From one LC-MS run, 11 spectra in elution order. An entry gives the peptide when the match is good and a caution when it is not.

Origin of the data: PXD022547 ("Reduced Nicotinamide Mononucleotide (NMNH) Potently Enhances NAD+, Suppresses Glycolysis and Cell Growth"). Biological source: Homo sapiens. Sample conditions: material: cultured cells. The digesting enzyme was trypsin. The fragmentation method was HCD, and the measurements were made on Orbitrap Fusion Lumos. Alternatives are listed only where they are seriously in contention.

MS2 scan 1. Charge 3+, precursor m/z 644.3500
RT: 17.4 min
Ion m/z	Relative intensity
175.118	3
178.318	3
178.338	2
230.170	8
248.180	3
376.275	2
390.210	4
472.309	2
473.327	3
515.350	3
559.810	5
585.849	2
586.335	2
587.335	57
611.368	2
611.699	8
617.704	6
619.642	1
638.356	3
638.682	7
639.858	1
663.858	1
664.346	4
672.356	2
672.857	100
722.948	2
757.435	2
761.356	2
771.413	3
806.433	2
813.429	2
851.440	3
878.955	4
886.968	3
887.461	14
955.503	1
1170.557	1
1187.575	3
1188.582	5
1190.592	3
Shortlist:
1) K[TMT6plex]NDPEK[TMT6plex]QNENTR, high
Theoretical neutral mass: 1930.0274 Da | Intensity explained: 68% | Protein: Protein SCAF11 (SCAF11, Q99590) | Residues the ladder does not order: K1-N2, P4-E5, Q7-E9, N10-T11
Fragment assignments: 175.12 y1; 230.17 tag ion; 390.21 y3; 472.31 b2; 559.81 y7(2+); 585.85 b6(2+); 587.34 b3; 663.86 y9-H2O(2+); 664.35 y9-NH3(2+); 672.86 y9(2+); 761.36 y6; 771.41 b9(2+); 813.43 b5; 955.50 int. PEK[TMT6plex]QNE

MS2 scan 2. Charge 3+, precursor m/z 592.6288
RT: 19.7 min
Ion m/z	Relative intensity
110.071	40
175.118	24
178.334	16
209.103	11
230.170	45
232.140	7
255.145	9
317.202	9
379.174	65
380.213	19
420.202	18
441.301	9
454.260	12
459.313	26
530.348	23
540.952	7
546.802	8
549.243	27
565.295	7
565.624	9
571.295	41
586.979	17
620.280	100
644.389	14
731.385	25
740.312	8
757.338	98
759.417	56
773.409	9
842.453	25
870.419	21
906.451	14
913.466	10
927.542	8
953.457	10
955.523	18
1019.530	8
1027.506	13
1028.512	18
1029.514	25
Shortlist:
1) K[TMT6plex]TANDM[Oxidation]IHAENMR, high
Theoretical neutral mass: 1774.8657 Da | Intensity explained: 75% | Protein: Moesin (MSN, P26038) | Residues the ladder does not order: K1-T2, N11-M12
Fragment assignments: 110.07 Imm-H; 175.12 y1; 209.10 int. HA; 230.17 tag ion; 379.17 y6(2+); 380.21 b5(2+); 420.20 y3; 441.30 b2-H2O; 459.31 b2; 530.35 b3; 549.24 y4; 571.30 parent-CH4SO(3+); 620.28 y5; 644.39 b4; 740.31 y6-NH3; 757.34 y6; 759.42 b5; 842.45 b6-CH4SO; 870.42 y7; 906.45 b6; 953.46 y8-CH4SO; 1019.53 b7

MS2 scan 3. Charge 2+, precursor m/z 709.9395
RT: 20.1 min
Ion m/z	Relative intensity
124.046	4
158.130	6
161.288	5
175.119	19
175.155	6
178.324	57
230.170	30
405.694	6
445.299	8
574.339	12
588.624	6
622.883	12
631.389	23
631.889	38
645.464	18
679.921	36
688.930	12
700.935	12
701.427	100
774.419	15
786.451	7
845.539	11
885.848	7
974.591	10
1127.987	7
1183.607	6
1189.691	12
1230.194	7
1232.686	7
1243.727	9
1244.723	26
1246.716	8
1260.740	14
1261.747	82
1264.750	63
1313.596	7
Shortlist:
1) SK[TMT6plex]EAEIK[TMT6plex]R, high
Theoretical neutral mass: 1417.8659 Da | Intensity explained: 35% | Residues the ladder does not order: S1-K2, A4-E5, I6-K7
Fragment assignments: 175.12 y1; 230.17 tag ion; 445.30 b2; 574.34 b3; 622.88 b7(2+); 645.46 y3; 700.94 parent-H2O(2+); 701.43 parent-NH3(2+); 774.42 b5; 845.54 y5; 974.59 y6

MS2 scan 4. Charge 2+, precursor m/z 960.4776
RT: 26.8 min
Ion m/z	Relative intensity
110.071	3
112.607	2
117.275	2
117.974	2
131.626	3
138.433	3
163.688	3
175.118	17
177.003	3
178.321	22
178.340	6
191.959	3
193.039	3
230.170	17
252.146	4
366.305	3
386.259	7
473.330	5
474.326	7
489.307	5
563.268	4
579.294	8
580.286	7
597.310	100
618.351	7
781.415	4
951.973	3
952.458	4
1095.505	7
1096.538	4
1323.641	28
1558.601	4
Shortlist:
1) MK[TMT6plex]EYGEQIDPSTHR, moderate
Fragment assignments: 110.07 Imm-H; 175.12 y1; 230.17 tag ion; 489.31 b2; 579.29 y5-H2O; 580.29 y5-NH3; 597.31 y5; 618.35 b3; 781.42 b4; 951.97 parent-NH3(2+); 1323.64 b9

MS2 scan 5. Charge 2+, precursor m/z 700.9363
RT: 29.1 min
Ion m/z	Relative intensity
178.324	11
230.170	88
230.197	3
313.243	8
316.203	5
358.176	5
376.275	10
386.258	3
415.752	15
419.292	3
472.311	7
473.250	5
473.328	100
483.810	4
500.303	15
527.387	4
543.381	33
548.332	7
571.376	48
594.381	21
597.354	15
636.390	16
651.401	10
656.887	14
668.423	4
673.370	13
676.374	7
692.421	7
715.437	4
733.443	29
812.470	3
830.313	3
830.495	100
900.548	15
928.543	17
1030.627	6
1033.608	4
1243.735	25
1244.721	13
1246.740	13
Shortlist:
1) VNK[TMT6plex]PPYPK[TMT6plex], very high
Theoretical neutral mass: 1399.8593 Da | Intensity explained: 74% | Residues the ladder does not order: none
Fragment assignments: 230.17 tag ion; 358.18 int. PPY; 376.28 y1; 415.75 y5(2+); 472.31 int. NK[TMT6plex]; 473.33 y2; 543.38 a3; 571.38 b3; 594.38 y6(2+); 636.39 y3; 651.40 y7(2+); 668.42 b4; 692.42 parent-NH3(2+); 715.44 y4-H2O; 733.44 y4; 830.50 y5; 900.55 a6; 928.54 b6

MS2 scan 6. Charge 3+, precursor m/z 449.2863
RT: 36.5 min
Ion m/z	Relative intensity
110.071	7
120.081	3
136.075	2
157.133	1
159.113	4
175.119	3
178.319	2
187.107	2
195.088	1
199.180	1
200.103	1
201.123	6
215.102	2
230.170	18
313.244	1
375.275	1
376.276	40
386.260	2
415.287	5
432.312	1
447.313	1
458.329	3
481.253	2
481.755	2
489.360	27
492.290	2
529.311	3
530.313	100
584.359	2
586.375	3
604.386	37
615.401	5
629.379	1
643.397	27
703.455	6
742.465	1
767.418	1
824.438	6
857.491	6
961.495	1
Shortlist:
1) K[TMT6plex]GDIVDIK[TMT6plex], high
Theoretical neutral mass: 1344.8382 Da | Intensity explained: 81% | Protein: Large ribosomal subunit protein eL21 (RPL21, P46778) | Residues the ladder does not order: K1-G2
Fragment assignments: 187.11 int. VD-CO; 215.10 int. VD; 230.17 tag ion; 376.28 y1; 415.29 b2; 489.36 y2; 530.31 b3; 586.38 y3-H2O; 604.39 y3; 615.40 a4; 643.40 b4; 703.46 y4; 742.47 b5; 857.49 b6

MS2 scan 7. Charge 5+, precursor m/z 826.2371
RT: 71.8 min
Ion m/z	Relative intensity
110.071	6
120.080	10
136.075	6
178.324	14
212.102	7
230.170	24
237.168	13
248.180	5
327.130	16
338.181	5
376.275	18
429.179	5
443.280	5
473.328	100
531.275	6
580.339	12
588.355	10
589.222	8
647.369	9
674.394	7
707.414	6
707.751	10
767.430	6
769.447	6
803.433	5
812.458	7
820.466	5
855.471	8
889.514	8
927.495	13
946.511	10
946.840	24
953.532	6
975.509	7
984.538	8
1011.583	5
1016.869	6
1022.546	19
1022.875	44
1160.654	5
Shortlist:
1) [TMT6plex]-VNHPGSK[TMT6plex]DQLK[TMT6plex]EVWEETDGLDPNDFDPK[TMT6plex] with an M+1 precursor, very high
Theoretical neutral mass: 4125.1466 Da | Intensity explained: 82% | Protein: Nucleobindin-2 (NUCB2, P80303) | Residues the ladder does not order: V1-N2, P4-D8, Q9-E12, T17-D18, L20-D21, P22-F25
Fragment assignments: 110.07 Imm-H; 120.08 Imm-F; 212.10 int. PN; 230.17 tag ion; 237.17 y2(2+); 327.13 int. DPN; 376.28 y1; 443.28 b2; 473.33 y2; 531.28 y7(2+); 580.34 b3; 588.36 y3; 589.22 int. PNDFD; 647.37 b8(2+); 674.39 b12(3+); 707.41 b13(3+); 707.75 b13(3+) iso1; 769.45 b14(3+); 803.43 b6-H2O; 812.46 b15(3+); 855.47 b16(3+); 927.50 b18(3+); 946.51 b19(3+); 946.84 b19(3+) iso1; 1022.55 b21(3+); 1022.88 b21(3+) iso1

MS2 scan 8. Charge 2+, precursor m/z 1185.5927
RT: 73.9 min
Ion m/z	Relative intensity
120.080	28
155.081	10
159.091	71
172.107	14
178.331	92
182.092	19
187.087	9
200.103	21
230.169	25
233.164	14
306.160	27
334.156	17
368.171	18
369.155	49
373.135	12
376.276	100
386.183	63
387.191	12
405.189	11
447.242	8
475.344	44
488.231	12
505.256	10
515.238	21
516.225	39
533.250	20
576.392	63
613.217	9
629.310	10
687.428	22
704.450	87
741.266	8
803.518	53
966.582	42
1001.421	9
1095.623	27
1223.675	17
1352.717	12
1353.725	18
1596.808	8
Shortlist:
1) QAWFIENEEQEYVQTVK[TMT6plex], very high
Theoretical neutral mass: 2369.1742 Da | Intensity explained: 84% | Protein: Annexin A1 (ANXA1, P04083) | Residues the ladder does not order: Q1-A2, I5-E8
Fragment assignments: 120.08 Imm-F; 159.09 Imm-W; 172.11 a2; 182.09 b2-H2O; 200.10 b2; 230.17 tag ion; 306.16 int. WF-CO; 334.16 int. WF; 368.17 b3-H2O; 369.16 b3-NH3; 373.14 int. ENE; 376.28 y1; 386.18 b3; 405.19 int. AWF; 447.24 int. WFI; 475.34 y2; 505.26 a4; 515.24 b4-H2O; 516.23 b4-NH3; 533.25 b4; 576.39 y3; 629.31 b5-NH3; 687.43 y4-NH3; 704.45 y4; 803.52 y5; 966.58 y6; 1095.62 y7; 1223.68 y8; 1352.72 y9; 1353.73 y9 iso1

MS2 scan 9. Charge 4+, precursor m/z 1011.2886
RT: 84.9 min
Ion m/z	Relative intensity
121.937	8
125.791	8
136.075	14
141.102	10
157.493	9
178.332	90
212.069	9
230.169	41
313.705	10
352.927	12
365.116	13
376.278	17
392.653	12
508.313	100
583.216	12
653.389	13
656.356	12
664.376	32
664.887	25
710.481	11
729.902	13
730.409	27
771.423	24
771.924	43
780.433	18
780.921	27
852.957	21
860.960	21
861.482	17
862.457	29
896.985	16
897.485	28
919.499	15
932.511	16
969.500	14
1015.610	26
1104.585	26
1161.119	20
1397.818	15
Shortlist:
1) [TMT6plex]-AK[TMT6plex]ELDPTN[Deamidated]MTYITNQAAVYFEK[TMT6plex]GDYNK[TMT6plex], moderate
2) [TMT6plex]-AK[TMT6plex]ELDPTNMTYITNQAAVYFEK[TMT6plex]GDYNK[TMT6plex] with an M+1 precursor, very low
A deamidated peptide is hard to tell from a heavier isotope of the unmodified one.
Fragment assignments (first sequence): 136.08 Imm-Y; 230.17 tag ion; 376.28 y1; 508.31 b5(2+); 653.39 y3; 656.36 y7(2+); 664.89 b8(2+); 729.90 y8(2+); 730.41 b9(2+); 771.92 b10-H2O(2+); 780.92 b10(2+); 860.96 y10(2+); 862.46 b11(2+); 969.50 b13(2+); 1015.61 b5

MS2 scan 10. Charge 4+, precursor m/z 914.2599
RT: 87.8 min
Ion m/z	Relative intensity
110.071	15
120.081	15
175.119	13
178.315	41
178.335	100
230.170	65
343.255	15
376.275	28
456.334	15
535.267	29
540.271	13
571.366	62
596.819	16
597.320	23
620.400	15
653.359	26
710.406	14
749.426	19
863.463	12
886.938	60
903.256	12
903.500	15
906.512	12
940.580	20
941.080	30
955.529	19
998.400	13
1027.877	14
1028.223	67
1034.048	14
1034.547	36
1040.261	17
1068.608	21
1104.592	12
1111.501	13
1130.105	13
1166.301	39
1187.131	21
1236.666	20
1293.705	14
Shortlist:
1) [TMT6plex]-LLDPSAEIIVLK[TMT6plex]EPPTIRPNSPYDLC[Carbamidomethyl]SR with an M+2 precursor, high
Theoretical neutral mass: 3651.0111 Da | Intensity explained: 38% | Protein: Ubiquitin carboxyl-terminal hydrolase 28 (USP28, Q96RU2) | Residues the ladder does not order: P4-E7, I9-L11, K12-E13, P14-P19, N20-D24, L25-S27
Fragment assignments: 175.12 y1; 230.17 tag ion; 343.26 b1; 456.33 b2; 535.27 y4; 571.37 b3; 886.94 y15(2+); 940.58 b13(2+); 941.08 b13(2+) iso1; 955.53 b7; 1027.88 y25(3+); 1068.61 b8; 1111.50 y9; 1130.11 y17(2+)

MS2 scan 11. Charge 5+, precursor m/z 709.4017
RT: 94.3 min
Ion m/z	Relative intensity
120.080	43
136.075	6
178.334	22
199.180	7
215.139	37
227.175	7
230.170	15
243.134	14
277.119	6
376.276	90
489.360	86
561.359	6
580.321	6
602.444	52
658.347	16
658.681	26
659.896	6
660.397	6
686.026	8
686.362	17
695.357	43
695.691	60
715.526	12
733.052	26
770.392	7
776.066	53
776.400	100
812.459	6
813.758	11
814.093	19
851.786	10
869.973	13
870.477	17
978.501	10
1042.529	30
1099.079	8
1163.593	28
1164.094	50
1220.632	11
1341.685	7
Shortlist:
1) TLEGGRK[TMT6plex]PLHYAADC[Carbamidomethyl]GQLEILEFLLLK[TMT6plex], very high
Theoretical neutral mass: 3541.9736 Da | Intensity explained: 87% | Protein: Myotrophin (MTPN, P58546) | Residues the ladder does not order: T1-L2, E3-H10, Y11-A13, C15-G16, L21-F23
Fragment assignments: 120.08 Imm-F; 136.08 Imm-Y; 199.18 int. IL-CO; 215.14 b2; 227.18 int. IL; 230.17 tag ion; 243.13 int. LE; 277.12 int. EF; 376.28 y1; 489.36 y2; 580.32 b14(3+); 602.44 y3; 659.90 b10(2+); 660.40 b10(2+) iso1; 695.36 b17(3+); 695.69 b17(3+) iso1; 715.53 y4; 733.05 b18(3+); 776.07 b19(3+); 776.40 b19(3+) iso1; 812.46 b13(2+); 813.76 b20(3+); 814.09 b20(3+) iso1; 869.97 b14(2+); 870.48 b14(2+) iso1; 978.50 b16(2+); 1042.53 b17(2+); 1099.08 b18(2+); 1163.59 b19(2+); 1164.09 b19(2+) iso1